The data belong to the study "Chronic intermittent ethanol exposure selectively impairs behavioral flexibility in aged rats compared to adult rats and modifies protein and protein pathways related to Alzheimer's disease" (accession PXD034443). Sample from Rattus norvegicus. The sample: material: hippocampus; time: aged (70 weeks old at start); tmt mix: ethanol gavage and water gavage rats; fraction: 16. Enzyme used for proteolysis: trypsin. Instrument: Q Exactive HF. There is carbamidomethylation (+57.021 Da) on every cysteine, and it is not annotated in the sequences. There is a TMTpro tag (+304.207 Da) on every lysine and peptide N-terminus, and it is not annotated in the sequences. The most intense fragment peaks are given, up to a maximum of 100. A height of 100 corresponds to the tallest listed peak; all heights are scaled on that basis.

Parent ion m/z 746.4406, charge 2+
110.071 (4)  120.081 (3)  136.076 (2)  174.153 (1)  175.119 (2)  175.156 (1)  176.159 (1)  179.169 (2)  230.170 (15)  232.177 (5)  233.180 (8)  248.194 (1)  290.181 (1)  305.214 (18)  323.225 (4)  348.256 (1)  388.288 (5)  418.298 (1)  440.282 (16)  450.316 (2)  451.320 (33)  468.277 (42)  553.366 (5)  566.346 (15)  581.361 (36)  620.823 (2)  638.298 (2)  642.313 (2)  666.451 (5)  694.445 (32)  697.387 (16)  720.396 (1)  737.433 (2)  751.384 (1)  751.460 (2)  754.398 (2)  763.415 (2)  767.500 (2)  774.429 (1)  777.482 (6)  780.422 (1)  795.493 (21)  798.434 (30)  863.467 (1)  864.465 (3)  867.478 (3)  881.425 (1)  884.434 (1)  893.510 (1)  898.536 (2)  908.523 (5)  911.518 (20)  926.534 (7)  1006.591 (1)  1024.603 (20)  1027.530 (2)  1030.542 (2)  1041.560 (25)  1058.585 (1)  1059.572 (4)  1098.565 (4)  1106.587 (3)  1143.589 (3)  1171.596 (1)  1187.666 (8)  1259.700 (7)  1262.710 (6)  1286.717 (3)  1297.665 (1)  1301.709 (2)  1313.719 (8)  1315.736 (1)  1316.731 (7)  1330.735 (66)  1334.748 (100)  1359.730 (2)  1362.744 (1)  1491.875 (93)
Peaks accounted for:
- 451.32: y1
- 566.35: y2
- 697.39: y3
- 798.43: y4
- 911.52: y5
- 1024.60: y6
- 468.28: b1
- 581.36: b2
- 694.45: b3
- 795.49: b4
- 926.53: b5
- 1041.56: b6
- 780.42: y4-H2O
- 893.51: y5-H2O
- 1006.59: y6-H2O
- 777.48: b4-H2O
- 908.52: b5-H2O
- 440.28: a1
- 553.37: a2
- 666.45: a3
- 767.50: a4
- 898.54: a5
- 737.43: precursor-H2O++
- 1491.88: precursor
- 136.08: imm Y
- 305.21: cleaved tag
Proposed peptide: YLLTMDK
Assignment confidence: almost certain, 99%
Modified residues: only the fixed ones | Calculated mass: 1490.8664 Da | Precursor error: +0.2 ppm | Explained intensity: 59% | Backbone bonds with an ion: 6 of 6 | Taxon: Rattus norvegicus | Observed mass: 1490.867 Da | Stretches of unproven order: none